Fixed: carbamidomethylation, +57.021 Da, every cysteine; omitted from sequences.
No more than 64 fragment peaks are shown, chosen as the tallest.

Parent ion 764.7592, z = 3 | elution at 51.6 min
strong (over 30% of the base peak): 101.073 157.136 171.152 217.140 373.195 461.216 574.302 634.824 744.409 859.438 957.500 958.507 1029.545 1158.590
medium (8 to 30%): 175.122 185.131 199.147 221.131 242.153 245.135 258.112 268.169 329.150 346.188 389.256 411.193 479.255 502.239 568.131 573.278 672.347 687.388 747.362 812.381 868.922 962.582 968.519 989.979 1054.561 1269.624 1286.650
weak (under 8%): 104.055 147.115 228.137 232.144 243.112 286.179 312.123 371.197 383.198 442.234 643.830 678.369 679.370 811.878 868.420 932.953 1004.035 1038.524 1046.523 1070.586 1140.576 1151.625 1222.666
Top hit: ALTASAGIEHGTLIPDEELNIK
ID confidence: 0.90
Competing matches: none in contention
Mods: none
Theoretical neutral mass: 2291.2009 Da
Precursor mass error: +23.9 ppm
Explained intensity: 15%
Organism: Brochothrix thermosphacta
Order not fixed by the main ion series: A1-L2, S5-L13, P15-I21
Annotated peaks:
  147.115 y1
  157.136 a2
  185.131 b2
  268.169 b3-H2O
  286.179 b3
  479.255 y8^2+
  957.500 y8
  968.519 y18^2+
  1004.035 y19^2+
  1054.561 y20^2+
  1070.586 y9
  1222.666 b13

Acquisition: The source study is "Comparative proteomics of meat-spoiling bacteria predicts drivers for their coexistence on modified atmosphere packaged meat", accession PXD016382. Proteolysis: trypsin. The mass spectrometer used was Q Exactive HF-X, with HCD as the fragmentation method.